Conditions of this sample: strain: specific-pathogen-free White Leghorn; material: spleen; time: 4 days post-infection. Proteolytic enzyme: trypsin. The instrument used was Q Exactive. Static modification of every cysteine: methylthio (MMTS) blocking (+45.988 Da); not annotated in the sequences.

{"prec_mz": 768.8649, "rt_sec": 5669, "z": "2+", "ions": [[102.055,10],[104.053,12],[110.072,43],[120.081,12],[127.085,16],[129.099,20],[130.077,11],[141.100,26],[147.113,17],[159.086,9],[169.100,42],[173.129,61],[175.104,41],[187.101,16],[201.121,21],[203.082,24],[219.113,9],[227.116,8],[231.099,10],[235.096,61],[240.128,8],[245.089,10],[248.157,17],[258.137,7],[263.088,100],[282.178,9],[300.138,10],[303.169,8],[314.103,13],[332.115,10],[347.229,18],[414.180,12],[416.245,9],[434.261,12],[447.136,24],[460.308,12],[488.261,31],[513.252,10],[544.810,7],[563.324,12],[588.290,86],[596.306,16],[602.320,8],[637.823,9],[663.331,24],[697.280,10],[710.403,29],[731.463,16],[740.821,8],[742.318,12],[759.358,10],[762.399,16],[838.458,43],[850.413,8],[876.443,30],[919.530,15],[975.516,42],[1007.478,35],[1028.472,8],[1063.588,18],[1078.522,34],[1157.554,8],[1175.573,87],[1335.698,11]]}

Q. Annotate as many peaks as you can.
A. 147.113 -> y1 +K, 347.229 -> y3 +VT, 434.261 -> y4 +S, 663.331 -> y6 +ND, 762.399 -> y7 +V, 876.443 -> y8 +N, 1007.478 -> y9 +M, 1078.522 -> y10 +A, 1175.573 -> y11 +P, 588.290 -> y11++, 637.823 -> y12++ +V, 263.088 -> b2 +LC, 1157.554 -> y11-H2O, 235.096 -> a2, 300.138 -> internal PAM, 414.180 -> internal PAMN, 513.252 -> internal PAMNV, 104.053 -> imm. M

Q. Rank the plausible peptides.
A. LCVPAMNVNDSVTK (prob. 99%)